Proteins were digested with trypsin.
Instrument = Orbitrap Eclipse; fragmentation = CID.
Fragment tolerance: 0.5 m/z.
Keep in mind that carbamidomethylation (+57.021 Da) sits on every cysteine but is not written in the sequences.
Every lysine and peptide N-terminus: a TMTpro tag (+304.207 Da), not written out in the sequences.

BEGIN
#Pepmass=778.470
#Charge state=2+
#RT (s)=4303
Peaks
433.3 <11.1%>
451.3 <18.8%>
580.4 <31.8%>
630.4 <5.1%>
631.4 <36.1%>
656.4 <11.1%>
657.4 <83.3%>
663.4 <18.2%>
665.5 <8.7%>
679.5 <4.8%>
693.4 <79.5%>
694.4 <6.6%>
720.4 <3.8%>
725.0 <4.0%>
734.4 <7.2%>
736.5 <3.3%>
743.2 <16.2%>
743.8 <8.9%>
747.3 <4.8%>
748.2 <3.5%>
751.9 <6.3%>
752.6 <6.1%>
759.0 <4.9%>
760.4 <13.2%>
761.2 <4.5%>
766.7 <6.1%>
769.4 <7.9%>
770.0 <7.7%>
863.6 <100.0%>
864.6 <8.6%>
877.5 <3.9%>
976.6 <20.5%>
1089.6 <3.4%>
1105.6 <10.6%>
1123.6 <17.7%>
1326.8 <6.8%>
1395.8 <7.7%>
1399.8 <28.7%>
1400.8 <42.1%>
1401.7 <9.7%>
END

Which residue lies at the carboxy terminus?
Residue: lysine (K).

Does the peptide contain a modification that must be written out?
No, nothing to report.

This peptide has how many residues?
8 amino acid residues.

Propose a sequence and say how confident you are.
1. QFIPSVEK, probability 0.99

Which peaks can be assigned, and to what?
433.3 b1, 451.3 y1, 580.4 y2 or b2, 665.5 a3, 679.5 y3, 693.4 b3, 694.4 b3 iso1, 769.4 prec-H2O^2, 863.6 y5, 864.6 y5 iso1, 877.5 b5, 976.6 y6 or b6, 1105.6 b7, 1123.6 y7

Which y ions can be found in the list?
y1, y3, y5 and y7.

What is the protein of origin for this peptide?
Elongation factor G-like protein EF-G2 (J4032_23370, A0ABY3WTZ2), residues 579 to 586; number of other genes with the same peptide: 1.

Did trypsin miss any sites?
The peptide contains none.

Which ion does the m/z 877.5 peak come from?
The peak at m/z 877.5 is b5: the first 5 residues (QFIPS), charge 1+.